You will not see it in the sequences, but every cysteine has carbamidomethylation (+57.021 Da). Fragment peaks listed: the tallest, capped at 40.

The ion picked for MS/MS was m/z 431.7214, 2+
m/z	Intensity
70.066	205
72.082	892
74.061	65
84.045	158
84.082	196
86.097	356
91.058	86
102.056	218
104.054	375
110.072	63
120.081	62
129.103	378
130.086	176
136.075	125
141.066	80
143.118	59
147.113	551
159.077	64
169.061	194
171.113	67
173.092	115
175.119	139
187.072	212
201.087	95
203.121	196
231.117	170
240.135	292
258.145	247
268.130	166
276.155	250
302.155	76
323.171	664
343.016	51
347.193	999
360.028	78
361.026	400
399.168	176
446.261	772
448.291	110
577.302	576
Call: EGVMVAEK (very strong)
Mods: none; Calculated mass: 861.4266 Da; Error: +1.9 ppm; Matched intensity: 73%; Cleavages seen: 6 of 7; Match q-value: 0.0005; Protein's organism: Sordaria macrospora; Order not shown by the fragments: E1-G2
Fragment ions:
72.082: V immonium
84.045: E-H2O immonium
84.082: K-NH3 immonium
102.056: a1+
104.054: M immonium
129.103: y1-H2O+
130.086: y1-NH3+
143.118: VA-CO internal
147.113: y1+
159.077: a2+
169.061: b2-H2O+
171.113: VA internal
173.092: AE-CO internal
187.072: b2+
201.087: AE internal
203.121: VM-CO internal
231.117: VM internal
258.145: a3+
268.130: b3-H2O+
276.155: y2+
302.155: MVA internal
347.193: y3+
399.168: b4-H2O+
446.261: y4+
577.302: y5+

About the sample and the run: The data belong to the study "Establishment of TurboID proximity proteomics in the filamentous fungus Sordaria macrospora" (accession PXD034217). The analysed material came from Sordaria macrospora. The sample: material: mycelium; medium: Sordaria Westergaard's medium with 50 nM biotin and 40 mg/L arginine; time: 4 days growth; treatment: biotin boost 10 µM, 30 min; extract: biotin affinity purification (Strep-Tactin). Digestion of the proteins employed trypsin. Spectrometer: Q Exactive HF. These are deconvoluted peaks, so an ion of higher charge, the precursor included, can appear at its 1+ m/z.